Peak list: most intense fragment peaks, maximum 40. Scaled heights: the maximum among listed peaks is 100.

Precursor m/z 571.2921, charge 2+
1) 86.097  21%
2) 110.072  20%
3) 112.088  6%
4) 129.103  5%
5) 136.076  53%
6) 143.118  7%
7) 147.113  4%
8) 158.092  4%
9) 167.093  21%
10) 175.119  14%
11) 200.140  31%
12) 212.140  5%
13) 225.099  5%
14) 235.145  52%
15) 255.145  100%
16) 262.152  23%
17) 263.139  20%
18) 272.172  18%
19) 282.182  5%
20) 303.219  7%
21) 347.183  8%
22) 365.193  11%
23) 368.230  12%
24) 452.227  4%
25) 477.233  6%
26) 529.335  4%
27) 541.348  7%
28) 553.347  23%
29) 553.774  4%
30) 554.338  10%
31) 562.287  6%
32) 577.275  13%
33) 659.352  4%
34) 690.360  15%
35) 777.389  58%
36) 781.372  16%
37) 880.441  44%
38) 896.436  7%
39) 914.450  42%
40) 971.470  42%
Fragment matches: 175.12: y1 +R, 262.15: y2 +S, 577.28: y4 +WE, 690.36: y5 +L, 777.39: y6 +S, 914.45: y7 +H, 365.19: b3 +(+57.02)-GIH, 452.23: b4 +S, 880.44: b7 +LWE, 158.09: y1-17, 896.44: y7-18, 347.18: b3-18, 200.14: a2, 562.29: precursor-18^2+, 225.10: HS internal, 86.10: imm L/I, 110.07: imm H, 112.09: imm R-17
Candidate: (+57.02)-GIHSLWESR
Estimated probability: 0.30
Alternative assignments: GIH(+57.02)SLWESR 0.30

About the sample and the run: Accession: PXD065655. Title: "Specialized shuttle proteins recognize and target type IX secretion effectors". The origin of the sample is Flavobacterium johnsoniae. The sample: strain: CJ1827 (streptomycin-resistant derivative of ATCC 17061); material: cell lysate; medium: Casitone Yeast Extract (CYE); extract: anti-GFP co-immunoprecipitation after DSSO cross-linking. The protein sample was treated with trypsin for digestion. Data were collected on Q Exactive Plus. These are deconvoluted peaks, so an ion of higher charge, the precursor included, can appear at its 1+ m/z.